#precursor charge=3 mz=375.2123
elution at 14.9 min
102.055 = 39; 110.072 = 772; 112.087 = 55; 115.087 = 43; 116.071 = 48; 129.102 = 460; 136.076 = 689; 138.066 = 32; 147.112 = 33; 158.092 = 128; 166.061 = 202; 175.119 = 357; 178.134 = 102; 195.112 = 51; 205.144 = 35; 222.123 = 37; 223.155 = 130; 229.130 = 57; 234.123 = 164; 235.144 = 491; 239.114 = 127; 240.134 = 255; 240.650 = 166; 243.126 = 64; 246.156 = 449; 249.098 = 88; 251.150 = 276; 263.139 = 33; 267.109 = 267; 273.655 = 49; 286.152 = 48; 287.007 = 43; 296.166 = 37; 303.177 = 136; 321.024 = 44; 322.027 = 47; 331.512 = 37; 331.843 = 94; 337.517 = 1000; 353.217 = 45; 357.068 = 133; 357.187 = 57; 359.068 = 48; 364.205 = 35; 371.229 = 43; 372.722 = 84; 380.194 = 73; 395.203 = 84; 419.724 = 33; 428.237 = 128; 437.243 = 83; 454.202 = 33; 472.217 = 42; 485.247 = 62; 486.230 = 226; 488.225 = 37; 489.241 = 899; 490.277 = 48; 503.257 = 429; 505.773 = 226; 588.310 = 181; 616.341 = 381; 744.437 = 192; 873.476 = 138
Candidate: LHEKIQEAR
Match confidence: 0.99
Molecular formula: C48H82N16O15 | Theoretical neutral mass: 1122.6146 Da | Matched intensity: 56% | Bond coverage: 7 of 8 | Protein match: Surfeit locus protein 6 (SURF6, O75683) | Species: Homo sapiens | Measured neutral mass: 1122.615 Da | Stretches of unproven order: Q6-E7
Assignments: 175.12 (y1), 246.16 (y2), 503.26 (y4), 616.34 (y5), 744.44 (y6), 372.72 (y6^2), 873.48 (y7), 437.24 (y7^2), 505.77 (y8^2), 337.52 (y8^3), 251.15 (b2), 380.19 (b3), 158.09 (y1-17), 229.13 (y2-17), 357.19 (y3-18), 485.25 (y4-18), 486.23 (y4-17), 243.13 (y4-18^2), 364.21 (y6-17^2), 428.24 (y7-18^2), 490.28 (b4-18), 223.16 (a2), 239.11 (internal-HE-28), 249.10 (internal-HE-18), 267.11 (internal-HE), 353.22 (internal-EKI-18), 371.23 (internal-EKI), 395.20 (internal-HEK), 102.06 (immonium E), 110.07 (immonium H), 112.09 (immonium R-17)

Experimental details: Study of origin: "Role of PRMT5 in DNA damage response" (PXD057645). The biological material was derived from Homo sapiens. The digestion used trypsin. Setup: Orbitrap Exploris 240, HCD.